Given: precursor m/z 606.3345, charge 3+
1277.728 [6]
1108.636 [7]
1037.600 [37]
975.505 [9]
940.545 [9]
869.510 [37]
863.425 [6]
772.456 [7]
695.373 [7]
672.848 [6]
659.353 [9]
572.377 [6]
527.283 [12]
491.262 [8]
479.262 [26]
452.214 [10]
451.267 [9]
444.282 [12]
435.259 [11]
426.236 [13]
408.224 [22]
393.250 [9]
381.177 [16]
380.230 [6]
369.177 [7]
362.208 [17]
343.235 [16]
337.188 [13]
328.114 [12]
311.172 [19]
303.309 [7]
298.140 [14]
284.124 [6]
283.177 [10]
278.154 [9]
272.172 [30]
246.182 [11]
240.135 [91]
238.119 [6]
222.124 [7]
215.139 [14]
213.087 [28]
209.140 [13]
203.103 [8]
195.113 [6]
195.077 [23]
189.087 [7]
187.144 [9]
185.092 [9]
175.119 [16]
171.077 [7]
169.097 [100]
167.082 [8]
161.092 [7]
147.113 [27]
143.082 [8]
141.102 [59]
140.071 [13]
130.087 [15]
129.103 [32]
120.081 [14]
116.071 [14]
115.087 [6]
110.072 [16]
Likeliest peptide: ETAPAAPAAPAPAEKTPVK (0.99)
Formula: C81H133N21O26
Precursor error: +4.7 ppm
Matched intensity: 49%
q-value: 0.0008
Source protein: Histone H1.4 (H1-4, P43274)
Residues: 3-21
Taxon: Mus musculus
Cleavage: one end was not made by the enzyme
Order not shown by the fragments: E1-A8, A13-E14
Peak labels: 240.135: int. APA | 1037.600: y(10) | 869.510: y(8) | 129.103: y(1)-H2O | 213.087: b(2)-H2O | 147.113: y(1) | 479.262: int. PAAPAA | 408.224: int. PAAPA | 311.172: int. APAA | 381.177: b(4)-H2O | 343.235: y(3) | 130.087: y(1)-NH3 | 298.140: int. PAE | 337.188: int. PAAP | 426.236: int. PAEK | 444.282: y(4) | 527.283: int. PAEKT | 246.182: y(2) | 435.259: y(8)^2 | 452.214: b(5)-H2O | 940.545: y(9) | 203.103: a(2) | 1108.636: y(11) | 369.177: int. APAE | 772.456: y(7) | 284.124: b(3)-H2O | 572.377: y(5)

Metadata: This sample is of Mus musculus origin. Sample details: strain: C57BL/6J; material: isolated lung alveolar type 2 cells; genotype: Sftpc I73T knock-in (I73T/CreERT). The proteins had been digested by trypsin. Instrument and fragmentation method: Q Exactive HF, HCD.